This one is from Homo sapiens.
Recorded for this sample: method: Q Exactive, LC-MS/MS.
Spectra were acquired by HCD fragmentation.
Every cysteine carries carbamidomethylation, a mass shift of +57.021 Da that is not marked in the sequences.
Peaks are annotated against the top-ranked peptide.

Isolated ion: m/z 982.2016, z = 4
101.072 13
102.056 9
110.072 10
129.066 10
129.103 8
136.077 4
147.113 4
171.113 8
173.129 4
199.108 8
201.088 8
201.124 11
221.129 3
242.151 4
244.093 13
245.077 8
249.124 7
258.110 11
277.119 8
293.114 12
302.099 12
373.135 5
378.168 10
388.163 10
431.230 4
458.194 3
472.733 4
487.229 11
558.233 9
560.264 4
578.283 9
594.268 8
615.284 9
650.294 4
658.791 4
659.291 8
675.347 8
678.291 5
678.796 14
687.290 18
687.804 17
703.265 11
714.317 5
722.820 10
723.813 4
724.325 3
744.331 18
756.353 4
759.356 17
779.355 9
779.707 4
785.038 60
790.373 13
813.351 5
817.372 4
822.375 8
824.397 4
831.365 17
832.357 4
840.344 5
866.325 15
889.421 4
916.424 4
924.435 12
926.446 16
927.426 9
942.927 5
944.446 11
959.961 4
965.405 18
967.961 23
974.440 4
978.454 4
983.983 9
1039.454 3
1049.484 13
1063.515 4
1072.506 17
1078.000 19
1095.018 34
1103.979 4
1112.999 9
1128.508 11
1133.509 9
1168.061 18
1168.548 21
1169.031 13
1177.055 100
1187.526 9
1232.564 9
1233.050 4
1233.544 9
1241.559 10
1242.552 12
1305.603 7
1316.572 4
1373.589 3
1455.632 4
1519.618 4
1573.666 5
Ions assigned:
m/z 1177.055: y21 2+
m/z 785.038: y21 3+
m/z 967.961: y17 2+
m/z 1168.548: y21-NH3 2+
m/z 1078.000: y19 2+
m/z 1168.061: y21-H2O 2+
m/z 687.290: b12 2+
m/z 744.331: b6
m/z 831.365: b7
m/z 759.356: y13-NH3 2+
m/z 1072.506: b9
m/z 926.446: b8-H2O
m/z 678.796: b12-NH3 2+
m/z 790.373: y6
m/z 101.072: imm(Q)
m/z 1049.484: y18 2+
m/z 244.093: QD internal
m/z 302.099: DEG internal
m/z 924.435: y16 2+
m/z 258.110: QE internal
m/z 944.446: b8
m/z 487.229: b4
m/z 201.124: SL internal
m/z 1128.508: y20 2+
m/z 129.066: GA internal
m/z 1241.559: y22 2+
m/z 388.163: b3
m/z 722.820: b13 2+
m/z 110.072: imm(H)
m/z 102.056: imm(E)
m/z 927.426: b8-NH3
m/z 1187.526: b10
m/z 615.284: b5
m/z 1233.544: y22-NH3 2+ M+1
m/z 1232.564: y22-H2O 2+
m/z 594.268: b10 2+
m/z 201.088: AE internal
m/z 171.113: GI internal
m/z 199.108: PT internal
m/z 245.077: DE internal
m/z 675.347: y5
m/z 129.103: y1-H2O
m/z 1305.603: y24 2+
m/z 678.291: b12-H2O 2+
m/z 813.351: b7-H2O
m/z 1573.666: b14
m/z 714.317: b13-NH3 2+
m/z 373.135: QDE internal
m/z 242.151: LQ internal
m/z 136.077: imm(Y)
m/z 173.129: SL-CO internal
m/z 1316.572: b11
m/z 147.113: y1
m/z 824.397: y14 2+
m/z 472.733: b8 2+
m/z 1233.050: y22-NH3 2+
m/z 658.791: b11 2+
m/z 1373.589: b12
Match: SYHVQESLQDEGAEPTGYSAELSSEGIRDDRNEEK
Estimated confidence: 99%
Runners-up: none
PTMs: none
Theoretical neutral mass: 3924.7522 Da
Share of listed intensity explained: 69%
Protein: Ezrin (EZR, P15311)
Order taken from the database: S1-H3, A20-E21, L22-D29, R31-E34